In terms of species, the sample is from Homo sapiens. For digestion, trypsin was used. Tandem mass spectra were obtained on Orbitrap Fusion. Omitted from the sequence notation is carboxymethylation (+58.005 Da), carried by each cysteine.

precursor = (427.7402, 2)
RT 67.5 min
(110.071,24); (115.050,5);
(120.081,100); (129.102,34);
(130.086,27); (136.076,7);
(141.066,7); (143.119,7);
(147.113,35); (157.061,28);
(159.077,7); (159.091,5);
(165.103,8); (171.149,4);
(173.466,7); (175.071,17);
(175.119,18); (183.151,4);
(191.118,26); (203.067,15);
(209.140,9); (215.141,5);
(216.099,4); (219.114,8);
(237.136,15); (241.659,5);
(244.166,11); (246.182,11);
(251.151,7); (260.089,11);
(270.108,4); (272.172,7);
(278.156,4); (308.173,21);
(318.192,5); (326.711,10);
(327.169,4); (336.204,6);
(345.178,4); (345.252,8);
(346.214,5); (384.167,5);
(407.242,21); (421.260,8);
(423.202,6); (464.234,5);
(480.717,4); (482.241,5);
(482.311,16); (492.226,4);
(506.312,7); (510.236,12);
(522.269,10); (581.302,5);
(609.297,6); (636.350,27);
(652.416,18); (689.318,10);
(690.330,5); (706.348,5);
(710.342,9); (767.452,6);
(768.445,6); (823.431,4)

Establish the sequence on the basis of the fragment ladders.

Precursor m/z 427.7402 at 2+ works out to 853.466 Da neutral mass.

y ladder (C-terminus first), start = water + proton (19.018):
y1 147.113: +128.095 = K
y2 246.182: +99.069 = V
y3 345.252: +99.070 = V
y4 482.311: +137.059 = H
y6 652.416: +170.105 = a gap (could be A + V, or G + L/I, in either order)
y7 767.452: +115.036 = D
Last y ion to MH+: 87.02 = S

b series (read from the N-terminus; start 1.007, a proton):
b2 203.067: +202.060 = a gap (could be A + M, or D + S, in either order)
b3 260.089: +57.022 = G
b5 510.236: +250.147 = a gap (could be H + L/I, in either order)
b6 609.297: +99.061 = V
From the last b ion up to MH+ less water: 227.17 = a gap (could be K + V, in either order)

From b 260.089, y 482.311 and the neutral mass: 113.08 = L/I

It matches SDGIHVVK, which is 853.466 Da by calculation. The ladders do not distinguish L from I.

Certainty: confident
Interpreted peaks: 110.071 is immonium H; 129.102 is y1-H2O; 130.086 is y1-NH3; 147.113 is y1; 175.071 is a2; 203.067 is b2; 241.659 is y4++; 246.182 is y2; 260.089 is b3; 308.173 is int GIH; 326.711 is y6++; 336.204 is int HVV; 345.252 is y3; 407.242 is int GIHV; 423.202 is int DGIH; 482.241 is a5; 482.311 is y4; 492.226 is b5-H2O; 510.236 is b5; 609.297 is b6; 652.416 is y6; 767.452 is y7